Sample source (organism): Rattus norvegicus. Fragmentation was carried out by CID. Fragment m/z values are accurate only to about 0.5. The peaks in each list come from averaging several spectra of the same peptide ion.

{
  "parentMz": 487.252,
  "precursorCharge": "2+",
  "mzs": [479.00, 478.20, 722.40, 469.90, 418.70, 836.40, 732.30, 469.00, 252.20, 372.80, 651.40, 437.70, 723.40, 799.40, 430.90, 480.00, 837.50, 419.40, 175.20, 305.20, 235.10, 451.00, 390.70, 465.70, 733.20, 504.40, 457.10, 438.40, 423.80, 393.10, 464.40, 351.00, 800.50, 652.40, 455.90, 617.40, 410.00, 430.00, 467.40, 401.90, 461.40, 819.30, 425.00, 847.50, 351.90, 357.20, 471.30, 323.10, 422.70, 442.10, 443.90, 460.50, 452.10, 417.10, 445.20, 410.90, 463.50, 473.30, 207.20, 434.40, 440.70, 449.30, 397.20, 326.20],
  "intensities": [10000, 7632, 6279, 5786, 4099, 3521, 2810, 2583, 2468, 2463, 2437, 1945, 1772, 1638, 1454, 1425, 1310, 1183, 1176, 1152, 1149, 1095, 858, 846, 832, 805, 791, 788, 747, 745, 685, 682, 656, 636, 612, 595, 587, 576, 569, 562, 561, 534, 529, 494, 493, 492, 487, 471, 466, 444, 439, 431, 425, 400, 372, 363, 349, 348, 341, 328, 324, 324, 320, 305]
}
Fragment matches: y1 175.20, y4 504.40, y5 651.40, y6 722.40, y7 836.40, y7^2 418.70, b2 252.20, b3 323.10, b7 799.40, b2-NH3 235.10, b3-H2O 305.20, prec-H2O^2 478.20, y5 13C 652.40, y6 13C 723.40, b7 13C 800.50, y7 13C 837.50
Leading candidate: HNAFSNKR (prob. 99%)
Calculated monoisotopic mass: 972.4890 Da; Source protein: Secretogranin-1 (Chgb, O35314); Residues: 194-201; Organism: Rattus norvegicus; Residues whose order the peaks leave open: S5-K7